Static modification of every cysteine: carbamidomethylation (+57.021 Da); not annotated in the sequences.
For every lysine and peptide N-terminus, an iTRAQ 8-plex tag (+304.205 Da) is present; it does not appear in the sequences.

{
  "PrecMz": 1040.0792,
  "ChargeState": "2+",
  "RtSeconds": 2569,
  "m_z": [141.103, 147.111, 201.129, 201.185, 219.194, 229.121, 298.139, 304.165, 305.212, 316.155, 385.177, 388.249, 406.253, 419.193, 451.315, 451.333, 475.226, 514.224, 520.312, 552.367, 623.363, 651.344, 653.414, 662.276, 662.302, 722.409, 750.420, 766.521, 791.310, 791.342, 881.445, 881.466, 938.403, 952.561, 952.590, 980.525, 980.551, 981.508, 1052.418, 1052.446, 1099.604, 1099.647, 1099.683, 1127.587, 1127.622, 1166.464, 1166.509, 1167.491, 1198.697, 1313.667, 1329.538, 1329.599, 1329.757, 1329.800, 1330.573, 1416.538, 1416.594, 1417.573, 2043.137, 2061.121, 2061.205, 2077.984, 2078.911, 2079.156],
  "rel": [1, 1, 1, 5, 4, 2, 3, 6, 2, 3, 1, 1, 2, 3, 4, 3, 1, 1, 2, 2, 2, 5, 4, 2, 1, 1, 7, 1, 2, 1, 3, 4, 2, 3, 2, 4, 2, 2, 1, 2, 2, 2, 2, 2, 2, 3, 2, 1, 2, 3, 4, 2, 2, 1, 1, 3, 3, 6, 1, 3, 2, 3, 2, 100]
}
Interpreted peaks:
* 305.212 = cleaved tag
* 406.253 = b1
* 451.315 = y1
* 520.312 = b2
* 552.367 = y2
* 651.344 = b3
* 653.414 = y3
* 750.420 = b4
* 881.445 = b5
* 952.561 = y6
* 980.525 = b6
* 1099.647 = y7
* 1127.587 = b7
* 1198.697 = y8
* 1313.667 = b9
* 1329.757 = y9
* 2079.156 = p
Likeliest peptide: TNMVMVFGEITTK
Chance of being right: 0.99
Formula: C78[13C]14H155N21[15N]2O26S2
Explained intensity: 59%
Bond coverage: 11 of 12
Observed mass: 2078.144 Da
Order not fixed by the main ion series: G8-E9

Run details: This sample is of Arachis hypogaea origin. The sample: run type: fraction series; material: shell; extract: high-pH reversed-phase peptide fraction; itraq channels: mixed treatment conditions. Protease for the digest: trypsin. Instrument used: TripleTOF 5600.